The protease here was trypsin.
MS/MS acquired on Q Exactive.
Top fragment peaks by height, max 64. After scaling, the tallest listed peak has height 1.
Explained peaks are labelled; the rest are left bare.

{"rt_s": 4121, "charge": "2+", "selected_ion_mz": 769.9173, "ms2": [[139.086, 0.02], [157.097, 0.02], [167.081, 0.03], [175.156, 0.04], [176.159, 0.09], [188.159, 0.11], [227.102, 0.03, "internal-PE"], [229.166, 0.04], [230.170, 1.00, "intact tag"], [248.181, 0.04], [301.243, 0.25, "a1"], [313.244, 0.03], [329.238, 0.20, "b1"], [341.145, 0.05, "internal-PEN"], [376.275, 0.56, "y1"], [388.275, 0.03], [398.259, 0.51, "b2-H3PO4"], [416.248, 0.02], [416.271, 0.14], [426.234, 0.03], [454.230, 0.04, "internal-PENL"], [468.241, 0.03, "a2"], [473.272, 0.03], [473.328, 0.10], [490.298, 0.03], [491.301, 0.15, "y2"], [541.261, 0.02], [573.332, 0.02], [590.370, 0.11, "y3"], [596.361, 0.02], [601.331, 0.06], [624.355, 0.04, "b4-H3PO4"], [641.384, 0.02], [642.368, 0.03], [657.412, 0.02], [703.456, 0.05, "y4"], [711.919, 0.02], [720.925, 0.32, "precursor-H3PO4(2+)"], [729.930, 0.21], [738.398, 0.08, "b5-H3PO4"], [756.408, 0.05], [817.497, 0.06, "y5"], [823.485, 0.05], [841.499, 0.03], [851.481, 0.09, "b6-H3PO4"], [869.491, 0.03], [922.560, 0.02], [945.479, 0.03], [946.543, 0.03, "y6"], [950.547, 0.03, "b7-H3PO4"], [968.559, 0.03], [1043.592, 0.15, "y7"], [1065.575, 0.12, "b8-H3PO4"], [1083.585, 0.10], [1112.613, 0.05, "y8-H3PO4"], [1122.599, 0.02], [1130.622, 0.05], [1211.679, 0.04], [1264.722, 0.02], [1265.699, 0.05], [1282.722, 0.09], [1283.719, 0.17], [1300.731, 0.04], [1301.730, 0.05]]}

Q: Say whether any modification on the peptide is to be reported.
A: Yes, this peptide has a TMT 6/10/11-plex tag on the N-terminus, phosphorylation on S2 and a TMT 6/10/11-plex tag on K9.

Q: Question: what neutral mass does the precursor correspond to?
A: 1537.820 Da [(m/z − 1.00728) × 2].

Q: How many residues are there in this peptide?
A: 9 residues in total.

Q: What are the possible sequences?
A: [+229.1629]-VS[+79.9663]PENLVDK[+229.1629]
Probability: 0.99
Could also be: none

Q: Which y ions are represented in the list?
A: y1, y2, y3, y4, y5, y6 and y7.